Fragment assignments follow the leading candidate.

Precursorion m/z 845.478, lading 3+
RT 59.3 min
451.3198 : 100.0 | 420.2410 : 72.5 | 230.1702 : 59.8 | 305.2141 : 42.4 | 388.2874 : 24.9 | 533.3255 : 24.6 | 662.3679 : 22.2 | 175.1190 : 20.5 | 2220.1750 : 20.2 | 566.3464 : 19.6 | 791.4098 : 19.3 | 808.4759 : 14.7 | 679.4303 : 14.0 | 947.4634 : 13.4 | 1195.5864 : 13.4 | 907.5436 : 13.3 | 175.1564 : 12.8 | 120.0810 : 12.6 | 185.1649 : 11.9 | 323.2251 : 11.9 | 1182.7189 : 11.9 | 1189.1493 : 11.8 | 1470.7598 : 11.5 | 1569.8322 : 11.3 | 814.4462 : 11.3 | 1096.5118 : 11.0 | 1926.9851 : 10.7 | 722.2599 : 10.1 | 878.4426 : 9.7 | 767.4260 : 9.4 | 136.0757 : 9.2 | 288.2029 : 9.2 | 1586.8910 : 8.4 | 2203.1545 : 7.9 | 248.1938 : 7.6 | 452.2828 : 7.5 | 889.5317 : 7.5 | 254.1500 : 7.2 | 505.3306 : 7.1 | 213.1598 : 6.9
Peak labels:
451.3198	y1 +K(+304.21)
566.3464	y2 +D
679.4303	y3 +L
808.4759	y4 +E
907.5436	y5 +V
420.2410	b1 +(+304.21)-D
533.3255	b2 +I
662.3679	b3 +E
791.4098	b4 +E
878.4426	b5 +S
1096.5118	b7 +SM
1195.5864	b8 +V
814.4462	b9 2+ +K(+304.21)
889.5317	y5-H2O
947.4634	b6-H2O
505.3306	a2
305.2141	intact tag
Ranked matches:
1) (+304.21)-DIEESSMVK(+304.21)VELDK(+304.21) | 99%
Elemental formula: C92[13C]21H191N19[15N]6O36S
Calculated mass: 2533.4131 Da
Matched intensity: 57%
Backbone bonds with an ion: 12 of 13
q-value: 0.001
Protein: Neurofilament medium polypeptide (Nefm, P12839)
Species: Rattus norvegicus
Observed mass: 2533.412 Da
Order not shown by the fragments: S6-M7

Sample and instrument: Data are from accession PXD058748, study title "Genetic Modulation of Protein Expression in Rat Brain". Organism(s): Rattus norvegicus. The sample: material: whole brain. Proteins were subjected to digestion with trypsin. The mass spectrometer used was Orbitrap Fusion, with HCD as the fragmentation method.